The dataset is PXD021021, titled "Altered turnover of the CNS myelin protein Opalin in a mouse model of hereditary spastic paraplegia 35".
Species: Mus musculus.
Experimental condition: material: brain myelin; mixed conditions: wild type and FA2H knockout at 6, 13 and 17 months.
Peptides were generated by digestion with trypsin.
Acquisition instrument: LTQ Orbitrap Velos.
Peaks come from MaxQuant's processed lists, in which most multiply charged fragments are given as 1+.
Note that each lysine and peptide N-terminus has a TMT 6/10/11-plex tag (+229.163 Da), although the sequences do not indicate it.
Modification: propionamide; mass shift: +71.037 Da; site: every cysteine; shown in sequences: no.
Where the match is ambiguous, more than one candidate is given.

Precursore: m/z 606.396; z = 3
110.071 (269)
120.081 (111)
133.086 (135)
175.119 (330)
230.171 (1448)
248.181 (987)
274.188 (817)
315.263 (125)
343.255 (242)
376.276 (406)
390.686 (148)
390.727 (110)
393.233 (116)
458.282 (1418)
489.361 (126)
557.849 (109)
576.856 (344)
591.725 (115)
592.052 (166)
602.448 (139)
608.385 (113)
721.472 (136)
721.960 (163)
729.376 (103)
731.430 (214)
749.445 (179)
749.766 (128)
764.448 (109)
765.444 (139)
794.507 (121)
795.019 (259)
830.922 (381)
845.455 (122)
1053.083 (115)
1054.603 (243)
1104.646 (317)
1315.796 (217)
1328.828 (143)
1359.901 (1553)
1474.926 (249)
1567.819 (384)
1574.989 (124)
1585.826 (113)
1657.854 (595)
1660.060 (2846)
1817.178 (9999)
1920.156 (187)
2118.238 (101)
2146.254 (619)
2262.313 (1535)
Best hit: LDPTKTTLLK 0.99
Modifications: only the fixed ones; Formula: C75[13C]12H152N15[15N]3O22; Monoisotopic mass: 1816.1642 Da; Explained intensity: 55%; Cleavages seen: 6 of 9; From protein: Protein NDRG1 (Ndrg1, Q62433); Residues the ladder does not order: P3-T6
Ions assigned:
* 1817.178 = parent
* 1359.901 = y(8)
* 230.171 = whole tag
* 458.282 = b(2)
* 376.276 = y(1)
* 1474.926 = y(9)
* 343.255 = b(1)
* 1328.828 = b(8)
* 602.448 = y(3)
* 489.361 = y(2)
* 315.263 = a(1)
* 557.849 = b(6)++